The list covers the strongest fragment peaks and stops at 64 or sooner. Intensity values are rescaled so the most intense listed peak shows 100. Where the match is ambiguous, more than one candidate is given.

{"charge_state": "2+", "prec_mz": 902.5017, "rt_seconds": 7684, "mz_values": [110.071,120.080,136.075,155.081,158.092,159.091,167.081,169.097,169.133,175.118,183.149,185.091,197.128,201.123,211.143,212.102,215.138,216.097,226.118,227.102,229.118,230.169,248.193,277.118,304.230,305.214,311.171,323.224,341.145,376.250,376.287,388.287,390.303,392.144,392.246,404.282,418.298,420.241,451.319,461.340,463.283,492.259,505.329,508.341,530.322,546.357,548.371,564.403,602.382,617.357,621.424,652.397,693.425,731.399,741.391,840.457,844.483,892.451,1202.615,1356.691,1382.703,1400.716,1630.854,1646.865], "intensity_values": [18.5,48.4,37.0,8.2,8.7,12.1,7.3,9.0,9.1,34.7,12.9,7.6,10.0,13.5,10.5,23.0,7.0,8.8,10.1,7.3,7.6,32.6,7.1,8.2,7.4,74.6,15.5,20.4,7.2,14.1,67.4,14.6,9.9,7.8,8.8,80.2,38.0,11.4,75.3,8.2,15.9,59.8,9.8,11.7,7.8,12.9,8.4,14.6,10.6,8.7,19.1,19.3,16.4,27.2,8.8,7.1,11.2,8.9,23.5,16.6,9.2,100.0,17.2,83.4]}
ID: (tmtpro)-VPTPNVSVVDLTCR 0.70
Assignments: 158.092 y1-NH3, 175.118 y1, 305.214 whole tag, 311.171 int. PNV, 376.287 a1, 404.282 b1, 492.259 y4, 602.382 b3, 892.451 y8, 1202.615 y11, 1382.703 y13-H2O, 1400.716 y13

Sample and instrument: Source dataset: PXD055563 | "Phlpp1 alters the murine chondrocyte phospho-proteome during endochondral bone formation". Sample: Mus musculus. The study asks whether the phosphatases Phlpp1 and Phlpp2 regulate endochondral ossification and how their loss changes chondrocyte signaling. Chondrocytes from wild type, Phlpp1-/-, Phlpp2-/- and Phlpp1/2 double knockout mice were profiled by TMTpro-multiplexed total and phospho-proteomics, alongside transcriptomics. The peptides come from proteins digested with trypsin. Data acquired on Orbitrap Fusion Lumos.